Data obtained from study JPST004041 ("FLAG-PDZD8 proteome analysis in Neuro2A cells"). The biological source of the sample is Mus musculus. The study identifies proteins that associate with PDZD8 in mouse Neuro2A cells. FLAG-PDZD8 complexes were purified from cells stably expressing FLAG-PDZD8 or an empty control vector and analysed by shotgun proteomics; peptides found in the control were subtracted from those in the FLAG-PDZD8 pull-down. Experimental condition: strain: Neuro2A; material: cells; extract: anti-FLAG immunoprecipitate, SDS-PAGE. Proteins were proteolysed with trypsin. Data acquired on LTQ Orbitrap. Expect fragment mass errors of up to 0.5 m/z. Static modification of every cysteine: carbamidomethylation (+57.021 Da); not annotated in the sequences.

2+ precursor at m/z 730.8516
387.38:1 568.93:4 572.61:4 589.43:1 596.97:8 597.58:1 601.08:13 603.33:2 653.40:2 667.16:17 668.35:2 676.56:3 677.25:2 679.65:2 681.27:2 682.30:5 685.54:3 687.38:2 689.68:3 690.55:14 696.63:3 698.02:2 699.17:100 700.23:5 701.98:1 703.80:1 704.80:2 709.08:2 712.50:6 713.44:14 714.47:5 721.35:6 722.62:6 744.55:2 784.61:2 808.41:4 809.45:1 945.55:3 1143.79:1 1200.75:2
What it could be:
1) M[Oxidation]IGPTHGQM[Oxidation]TVTR - high
Mods: oxidation on M1 and oxidation on M9
Formula: C59H101N19O20S2
Theoretical neutral mass: 1459.6912 Da
Precursor mass error: -1.7 ppm
Explained intensity: 10%
Backbone bonds with an ion: 4 of 12
From protein: Tyrosine-protein kinase JAK1 (Jak1, P52332)
Organism: Mus musculus
Precursor neutral mass: 1459.689 Da
Stretches of unproven order: M1-I2, P4-T5, G7-R13
Interpreted peaks: y10^2 (572.61), y11^2 (601.08), b6 (653.40), y7 (808.41), y7+i (809.45), y8 (945.55)